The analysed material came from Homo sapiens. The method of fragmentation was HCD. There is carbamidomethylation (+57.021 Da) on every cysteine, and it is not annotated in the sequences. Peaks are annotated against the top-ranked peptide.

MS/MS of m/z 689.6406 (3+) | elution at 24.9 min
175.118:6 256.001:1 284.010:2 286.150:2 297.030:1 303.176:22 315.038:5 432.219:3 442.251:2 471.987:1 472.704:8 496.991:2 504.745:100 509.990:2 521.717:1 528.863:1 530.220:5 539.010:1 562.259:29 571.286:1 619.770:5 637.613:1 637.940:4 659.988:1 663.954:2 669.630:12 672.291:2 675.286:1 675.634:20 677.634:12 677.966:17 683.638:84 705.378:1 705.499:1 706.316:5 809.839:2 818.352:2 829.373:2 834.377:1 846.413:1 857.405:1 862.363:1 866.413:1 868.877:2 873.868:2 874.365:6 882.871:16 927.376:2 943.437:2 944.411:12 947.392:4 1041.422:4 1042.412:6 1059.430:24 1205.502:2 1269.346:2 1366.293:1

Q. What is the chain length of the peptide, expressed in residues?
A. Number of residues: 15.

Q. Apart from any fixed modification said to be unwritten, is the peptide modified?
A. Modifications to report: none.

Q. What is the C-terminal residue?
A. Residue: arginine (R).

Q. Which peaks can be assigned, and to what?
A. 175.118: y1 +R, 303.176: y2 +Q, 432.219: y3 +E, 504.745: y7++, 562.259: y8++ +D, 619.770: y9++ +D, 286.150: b2 +RE, 442.251: b3 +R, 571.286: b4 +E, 829.373: b6 +EE, 944.411: b7 +D, 472.704: b7++, 1059.430: b8 +D, 530.220: b8++, 818.352: b12++, 882.871: b13++ +E, 672.291: y5-NH3, 675.286: y10-H2O++, 947.392: y14-NH3++, 927.376: b7-NH3, 1041.422: b8-H2O, 1042.412: b8-NH3, 809.839: b12-NH3++, 873.868: b13-H2O++, 874.365: b13-NH3++, 683.638: parent-H2O+++

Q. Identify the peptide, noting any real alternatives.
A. REREEEDDYRQEEQR
Reliability: 99%